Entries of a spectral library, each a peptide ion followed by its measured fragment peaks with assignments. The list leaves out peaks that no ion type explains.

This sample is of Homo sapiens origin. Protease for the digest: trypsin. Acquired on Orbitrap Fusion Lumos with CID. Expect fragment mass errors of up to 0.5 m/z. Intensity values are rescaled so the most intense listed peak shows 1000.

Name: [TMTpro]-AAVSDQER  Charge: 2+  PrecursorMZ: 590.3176
m/z:175.2; rel:63; assignment:y1
m/z:376.1; rel:213; assignment:b1
m/z:414.1; rel:90; assignment:y3-H2O
m/z:419.2; rel:31; assignment:a2
m/z:432.2; rel:845; assignment:y3
m/z:433.2; rel:95; assignment:y3 isotope
m/z:447.2; rel:180; assignment:b2
m/z:546.3; rel:278; assignment:b3
m/z:581.2; rel:439; assignment:p-H2O^2+
m/z:633.2; rel:78; assignment:b4
m/z:748.3; rel:1000; assignment:b5
m/z:804.3; rel:139; assignment:y7
m/z:805.1; rel:78; assignment:y7 isotope
m/z:876.4; rel:156; assignment:b6
m/z:987.5; rel:32; assignment:b7-H2O
m/z:1005.3; rel:267; assignment:b7
Certainty: secure, 99%

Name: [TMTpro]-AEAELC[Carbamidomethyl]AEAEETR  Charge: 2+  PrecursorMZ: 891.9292
m/z:276.1; rel:342; assignment:y2
m/z:348.2; rel:179; assignment:a1
m/z:376.2; rel:423; assignment:b1
m/z:405.2; rel:204; assignment:y3
m/z:477.2; rel:107; assignment:a2
m/z:505.2; rel:620; assignment:b2
m/z:534.2; rel:60; assignment:y4
m/z:576.4; rel:279; assignment:b3
m/z:605.2; rel:913; assignment:y5
m/z:677.2; rel:93; assignment:a4
m/z:705.3; rel:845; assignment:b4
m/z:706.2; rel:62; assignment:b4 isotope
m/z:716.2; rel:75; assignment:y6-H2O
m/z:805.2; rel:306; assignment:y7
m/z:818.4; rel:617; assignment:b5
m/z:882.9; rel:870; assignment:p-H2O^2+
m/z:965.3; rel:606; assignment:y8
m/z:978.4; rel:365; assignment:b6
m/z:979.5; rel:41; assignment:b6 isotope
m/z:1049.5; rel:301; assignment:b7
m/z:1078.3; rel:790; assignment:y9
m/z:1079.2; rel:142; assignment:y9 isotope
m/z:1178.5; rel:1000; assignment:b8
m/z:1179.5; rel:49; assignment:b8 isotope
m/z:1207.5; rel:498; assignment:y10
m/z:1208.7; rel:55; assignment:y10 isotope
m/z:1249.4; rel:267; assignment:b9
m/z:1250.3; rel:78; assignment:b9 isotope
m/z:1278.5; rel:967; assignment:y11
m/z:1279.4; rel:118; assignment:y11 isotope
m/z:1378.6; rel:457; assignment:b10
m/z:1389.6; rel:198; assignment:y12-H2O
m/z:1407.6; rel:783; assignment:y12
m/z:1408.6; rel:144; assignment:y12 isotope
m/z:1507.6; rel:682; assignment:b11
m/z:1608.6; rel:305; assignment:b12
m/z:1609.5; rel:203; assignment:b12 isotope
Certainty: secure, 99%

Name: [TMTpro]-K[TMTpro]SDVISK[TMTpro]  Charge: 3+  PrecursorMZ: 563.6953
m/z:369.1; rel:98; assignment:b1^2+
m/z:412.9; rel:59; assignment:b2^2+
m/z:451.2; rel:85; assignment:y1
m/z:470.3; rel:1000; assignment:b3^2+
m/z:519.6; rel:247; assignment:b4^2+
m/z:538.2; rel:137; assignment:y2
m/z:557.7; rel:170; assignment:p-H2O^3+
m/z:576.3; rel:217; assignment:b5^2+
m/z:619.7; rel:46; assignment:b6^2+
m/z:651.4; rel:167; assignment:y3
m/z:652.4; rel:19; assignment:y3 isotope
m/z:750.4; rel:378; assignment:y4
m/z:751.5; rel:70; assignment:y4 isotope
m/z:952.4; rel:47; assignment:y6
m/z:953.6; rel:21; assignment:y6 isotope
Certainty: secure, 99%

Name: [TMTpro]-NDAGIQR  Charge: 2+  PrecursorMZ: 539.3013
m/z:175.1; rel:83; assignment:y1
m/z:286.2; rel:156; assignment:y2-NH3
m/z:527.1; rel:66; assignment:y5-NH3
m/z:530.3; rel:401; assignment:p-H2O^2+
m/z:534.2; rel:1000; assignment:b2
m/z:544.3; rel:594; assignment:y5
m/z:605.2; rel:68; assignment:b3
m/z:662.1; rel:131; assignment:b4
m/z:662.9; rel:16; assignment:b4 isotope
m/z:775.3; rel:229; assignment:b5
m/z:776.3; rel:42; assignment:b5 isotope
Certainty: probable, 95%